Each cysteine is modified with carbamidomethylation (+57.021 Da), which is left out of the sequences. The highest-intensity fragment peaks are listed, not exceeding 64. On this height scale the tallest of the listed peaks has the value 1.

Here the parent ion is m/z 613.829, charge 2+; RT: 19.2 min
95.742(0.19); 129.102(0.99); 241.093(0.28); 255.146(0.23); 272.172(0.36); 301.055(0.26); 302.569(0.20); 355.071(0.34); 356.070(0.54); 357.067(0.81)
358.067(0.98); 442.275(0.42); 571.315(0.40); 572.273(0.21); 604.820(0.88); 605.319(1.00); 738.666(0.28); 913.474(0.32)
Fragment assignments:
* 272.172 = y2
* 442.275 = y4
* 571.315 = y5
* 913.474 = y8
* 255.146 = y2-NH3
* 604.820 = p-H2O++
* 605.319 = p-NH3++
Best hit: QGKDNLEGLPR - probable
Share of listed intensity explained: 42%
Bond coverage: 4 of 10
From protein: Uncharacterized protein (ASPBRDRAFT_53722, A0A1L9UPS6)
Organism: Aspergillus brasiliensis
Observed mass: 1225.643 Da
Order taken from the database: Q1-K3, D4-L6, G8-L9, P10-R11

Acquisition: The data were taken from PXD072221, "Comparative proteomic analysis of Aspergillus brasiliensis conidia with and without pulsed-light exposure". Organism(s): Aspergillus brasiliensis CBS 101740. Conditions of this sample: strain: CBS 101740; material: conidia; treatment: pulsed light; dose: 1.24 J/cm2. Digestion of the proteins employed trypsin. Acquired on Q Exactive HF.